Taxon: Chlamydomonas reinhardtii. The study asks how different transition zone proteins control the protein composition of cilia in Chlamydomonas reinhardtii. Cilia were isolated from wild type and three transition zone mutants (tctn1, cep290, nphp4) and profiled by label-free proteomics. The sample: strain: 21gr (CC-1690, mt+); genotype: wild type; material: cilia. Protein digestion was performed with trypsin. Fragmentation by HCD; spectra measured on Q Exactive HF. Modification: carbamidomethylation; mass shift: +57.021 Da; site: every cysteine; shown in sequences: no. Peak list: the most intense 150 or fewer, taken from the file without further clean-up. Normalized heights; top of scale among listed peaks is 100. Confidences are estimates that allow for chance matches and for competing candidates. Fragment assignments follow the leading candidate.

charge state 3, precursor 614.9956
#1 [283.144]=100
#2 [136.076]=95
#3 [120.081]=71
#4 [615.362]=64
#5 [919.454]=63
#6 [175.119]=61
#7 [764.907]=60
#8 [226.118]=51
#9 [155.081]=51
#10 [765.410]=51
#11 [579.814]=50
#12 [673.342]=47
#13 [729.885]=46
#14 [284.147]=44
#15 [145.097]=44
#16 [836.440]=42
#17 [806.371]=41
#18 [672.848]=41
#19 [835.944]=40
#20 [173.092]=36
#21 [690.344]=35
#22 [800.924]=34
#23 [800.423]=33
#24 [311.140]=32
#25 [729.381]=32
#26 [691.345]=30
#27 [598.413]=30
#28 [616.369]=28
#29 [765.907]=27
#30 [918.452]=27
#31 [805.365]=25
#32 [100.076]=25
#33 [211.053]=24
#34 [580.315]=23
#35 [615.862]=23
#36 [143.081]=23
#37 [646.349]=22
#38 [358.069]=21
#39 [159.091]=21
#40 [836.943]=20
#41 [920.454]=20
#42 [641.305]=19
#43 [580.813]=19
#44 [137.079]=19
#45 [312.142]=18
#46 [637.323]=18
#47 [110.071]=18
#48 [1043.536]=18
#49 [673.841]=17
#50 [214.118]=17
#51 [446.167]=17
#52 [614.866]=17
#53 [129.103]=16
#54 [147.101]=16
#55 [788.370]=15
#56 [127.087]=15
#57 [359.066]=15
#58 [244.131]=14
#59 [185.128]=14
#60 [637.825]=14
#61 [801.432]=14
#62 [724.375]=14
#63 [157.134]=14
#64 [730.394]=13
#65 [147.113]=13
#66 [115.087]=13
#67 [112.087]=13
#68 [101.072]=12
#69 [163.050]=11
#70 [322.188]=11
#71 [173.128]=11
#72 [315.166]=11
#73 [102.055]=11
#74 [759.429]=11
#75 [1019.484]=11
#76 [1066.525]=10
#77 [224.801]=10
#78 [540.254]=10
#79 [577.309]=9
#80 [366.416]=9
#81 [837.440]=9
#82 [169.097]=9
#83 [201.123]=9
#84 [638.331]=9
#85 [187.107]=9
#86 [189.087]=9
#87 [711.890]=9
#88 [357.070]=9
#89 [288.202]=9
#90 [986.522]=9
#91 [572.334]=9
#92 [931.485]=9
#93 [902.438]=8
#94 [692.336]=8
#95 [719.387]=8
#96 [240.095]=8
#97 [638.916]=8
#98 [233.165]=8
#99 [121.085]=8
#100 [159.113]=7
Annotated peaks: {"175.119": "y1", "931.485": "y8", "579.814": "y10++", "637.323": "y11++", "672.848": "y12++", "729.381": "y13++", "764.907": "y14++", "800.423": "y15++", "835.944": "y16++", "173.092": "b2", "244.131": "b3", "315.166": "b4", "155.081": "b2-H2O", "226.118": "b3-H2O", "145.097": "a2", "214.118": "AAA internal", "101.072": "imm. Q", "102.055": "imm. E", "112.087": "imm. R-NH3", "580.315": "y10++ 13C", "580.813": "y10++ 13C2", "637.825": "y11++ 13C", "638.331": "y11++ 13C2", "729.885": "y13++ 13C", "765.410": "y14++ 13C", "765.907": "y14++ 13C2", "800.924": "y15++ 13C", "801.432": "y15++ 13C2", "836.440": "y16++ 13C", "836.943": "y16++ 13C2", "837.440": "y16++ 13C3"}
Rank 1: ATAAALADVQAESEALRR - 99%
PTMs: none
Chemical formula: C76H131N25O28
Calculated monoisotopic mass: 1841.9595 Da
Backbone bonds with an ion: 9 of 17
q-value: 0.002
Observed mass: 1841.965 Da
Stretches of unproven order: A1-T2, V9-Q10, A11-R17